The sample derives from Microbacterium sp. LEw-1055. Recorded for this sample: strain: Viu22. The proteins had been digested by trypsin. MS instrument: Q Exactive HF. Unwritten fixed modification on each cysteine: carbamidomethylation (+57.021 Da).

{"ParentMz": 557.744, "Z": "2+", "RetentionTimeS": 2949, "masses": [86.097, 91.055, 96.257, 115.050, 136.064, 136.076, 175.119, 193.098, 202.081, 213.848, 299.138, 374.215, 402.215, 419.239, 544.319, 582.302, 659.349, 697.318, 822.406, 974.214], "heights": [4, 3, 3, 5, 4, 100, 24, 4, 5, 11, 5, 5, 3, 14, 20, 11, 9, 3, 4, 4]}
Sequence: SNDTDYPFR (near certain)
Formula: C48H67N13O18; Cleavages seen: 4 of 8; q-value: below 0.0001; Measured neutral mass: 1113.473 Da; Order not fixed by the main ion series: S1-N2, D3-D5, P7-F8
Ions assigned:
* 175.119 = y1
* 419.239 = y3
* 582.302 = y4
* 202.081 = b2
* 402.215 = y3-NH3
* 136.076 = imm(Y)
Likely co-fragmented peptide: AGYYDGIGAAR, 2+, precursor 557.27. Ions: y4 374.215, y6 544.319, y7 659.349, y8 822.406